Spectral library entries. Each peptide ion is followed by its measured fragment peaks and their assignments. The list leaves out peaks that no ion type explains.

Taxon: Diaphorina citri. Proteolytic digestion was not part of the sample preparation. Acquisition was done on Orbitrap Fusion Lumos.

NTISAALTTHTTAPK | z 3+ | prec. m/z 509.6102
110.071 191 imm. H
129.102 521 y1-H2O
131.081 205 internal-SA-CO
143.081 386 internal-AA
159.076 384 internal-SA
187.144 340 internal-TI-CO
188.103 830 a2
197.128 152 internal-TI-H2O
198.087 453 b2-H2O
201.123 192 internal-IS
215.139 137 internal-TI
216.098 744 b2
226.155 209 y2-H2O
230.113 670 internal-SAA
244.165 832 y2
311.171 313 b3-H2O
315.202 272 y3
329.181 129 b3
343.197 258 internal-ISAA
428.729 209 y8++
485.272 339 y9++
517.297 246 y5
520.790 474 y10++
556.308 295 y11++
590.820 163 y12-H2O++
599.825 828 y12++
654.357 411 y6
656.367 202 y13++
755.404 497 y7
856.453 999 y8
969.536 429 y9
1040.573 284 y10
Confidence: 0.99